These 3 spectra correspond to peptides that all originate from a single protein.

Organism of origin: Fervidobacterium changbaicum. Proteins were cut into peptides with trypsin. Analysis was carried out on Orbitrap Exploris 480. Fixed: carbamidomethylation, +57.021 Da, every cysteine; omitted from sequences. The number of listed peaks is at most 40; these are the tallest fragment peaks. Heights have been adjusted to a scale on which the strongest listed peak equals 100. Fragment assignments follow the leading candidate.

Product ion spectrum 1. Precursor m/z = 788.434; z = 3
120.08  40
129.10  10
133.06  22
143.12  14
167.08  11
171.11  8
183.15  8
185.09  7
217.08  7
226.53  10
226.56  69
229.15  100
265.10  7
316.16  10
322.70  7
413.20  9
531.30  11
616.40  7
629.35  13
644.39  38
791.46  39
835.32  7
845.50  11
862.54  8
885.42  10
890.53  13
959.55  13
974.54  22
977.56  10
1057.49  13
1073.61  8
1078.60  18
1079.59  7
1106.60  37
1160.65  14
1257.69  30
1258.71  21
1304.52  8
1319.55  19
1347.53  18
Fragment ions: y7 845.50; y8 974.54; y9 1073.61; y10 1160.65; y11 1257.69; y11^2 629.35; b4 531.30; b5 644.39; b5^2 322.70; b6 791.46; b7 890.53; b8 977.56; b9 1106.60; y1-H2O 129.10; b8-H2O 959.55; a5 616.40; a9 1078.60; int PS-H2O 167.08; int PS 185.09; int SE 217.08; int VSEP 413.20; imm(F) 120.08
Shortlist:
* RFQVIFVSEPSVEETIEILK (0.99)

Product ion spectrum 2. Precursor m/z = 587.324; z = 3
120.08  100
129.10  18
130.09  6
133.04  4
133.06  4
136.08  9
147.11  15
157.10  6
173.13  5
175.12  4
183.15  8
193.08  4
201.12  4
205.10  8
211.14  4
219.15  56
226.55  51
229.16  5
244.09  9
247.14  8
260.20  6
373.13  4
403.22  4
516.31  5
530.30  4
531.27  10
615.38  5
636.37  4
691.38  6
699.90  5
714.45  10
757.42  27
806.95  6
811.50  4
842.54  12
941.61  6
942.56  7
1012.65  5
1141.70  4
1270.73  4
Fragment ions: y1 147.11; y2 260.20; y5 516.31; y6 615.38; y7 714.45; y8 842.54; y9 941.61; y10 1012.65; y11 1141.70; y12 1270.73; y13^2 699.90; y14^2 757.42; y15^2 806.95; b2 247.14; y1-H2O 129.10; y1-NH3 130.09; y13-NH3^2 691.38; a2 219.15; int DQ 244.09; int DQE 373.13; imm(F) 120.08
Shortlist:
* FVDQEEAVKVVANAIK (0.99)

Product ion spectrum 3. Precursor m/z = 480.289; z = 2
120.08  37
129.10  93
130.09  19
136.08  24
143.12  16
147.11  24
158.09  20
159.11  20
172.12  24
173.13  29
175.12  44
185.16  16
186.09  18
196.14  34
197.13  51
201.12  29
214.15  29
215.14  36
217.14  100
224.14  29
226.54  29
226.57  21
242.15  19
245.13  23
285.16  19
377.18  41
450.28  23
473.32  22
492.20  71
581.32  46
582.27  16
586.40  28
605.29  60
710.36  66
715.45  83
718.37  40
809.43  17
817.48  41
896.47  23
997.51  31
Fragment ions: y1 147.11; y4 473.32; y5 586.40; y6 715.45; b2 245.13; y1-H2O 129.10; y1-NH3 130.09; a2 217.14
Shortlist:
* MIEILGRK (0.98)
Probably co-isolated: KTVITSVEMFRK, charge 3, m/z 480.27; its peaks: y3 450.28; y4 581.32; y5 710.36; y6 809.43; y7 896.47; y8 997.51

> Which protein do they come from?
ATP-dependent Clp protease ATP-binding subunit (CBS1_09275, A0ABX5QTW8).

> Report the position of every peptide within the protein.
MIEILGRK (193-200), RFQVIFVSEPSVEETIEILK (334-353), FVDQEEAVKVVANAIK (450-465).

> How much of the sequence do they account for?
They cover 6% of the protein, 44 of its 741 residues.